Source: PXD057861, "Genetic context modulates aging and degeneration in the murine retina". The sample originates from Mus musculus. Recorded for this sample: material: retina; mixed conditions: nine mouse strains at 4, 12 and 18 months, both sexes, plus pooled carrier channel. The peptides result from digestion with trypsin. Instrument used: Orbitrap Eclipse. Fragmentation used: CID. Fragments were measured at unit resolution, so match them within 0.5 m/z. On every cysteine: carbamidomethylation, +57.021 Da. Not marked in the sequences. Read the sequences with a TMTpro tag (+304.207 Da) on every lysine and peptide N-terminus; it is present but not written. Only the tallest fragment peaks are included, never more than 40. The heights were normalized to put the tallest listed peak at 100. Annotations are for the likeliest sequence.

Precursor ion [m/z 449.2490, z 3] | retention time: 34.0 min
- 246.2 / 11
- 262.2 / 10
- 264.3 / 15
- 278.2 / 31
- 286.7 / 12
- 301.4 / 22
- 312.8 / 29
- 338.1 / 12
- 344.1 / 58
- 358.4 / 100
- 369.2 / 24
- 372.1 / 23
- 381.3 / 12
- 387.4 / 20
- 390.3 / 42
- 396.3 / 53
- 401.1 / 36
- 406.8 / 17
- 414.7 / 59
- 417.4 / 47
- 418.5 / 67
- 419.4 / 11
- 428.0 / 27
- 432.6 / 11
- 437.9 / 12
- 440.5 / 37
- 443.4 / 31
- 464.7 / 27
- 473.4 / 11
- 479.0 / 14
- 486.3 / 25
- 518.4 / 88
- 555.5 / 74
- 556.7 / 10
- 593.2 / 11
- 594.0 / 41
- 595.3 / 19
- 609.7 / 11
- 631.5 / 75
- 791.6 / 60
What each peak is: y_2+ = 262.2, b_2++ = 278.2, b_3++ = 358.4, y_6-H2O++ = 387.4, y_3+ = 390.3, y_6++ = 396.3, b_1+ = 418.5, b_1+ iso1 = 419.4, prec-H2O+++ = 443.4, y_7++ = 464.7, b_5++ = 479.0, y_4+ = 518.4, b_2+ = 555.5, y_5+ = 631.5, y_6+ = 791.6
Best match: LHCLQQSR
Match confidence: 0.99
PTMs: only the fixed ones
Precursor mass error: -0.4 ppm
Explained intensity: 54%
Protein match: Tectonic-like complex member MKS1 (Mks1, Q5SW45)
Measured neutral mass: 1344.725 Da
Order not shown by the fragments: S7-R8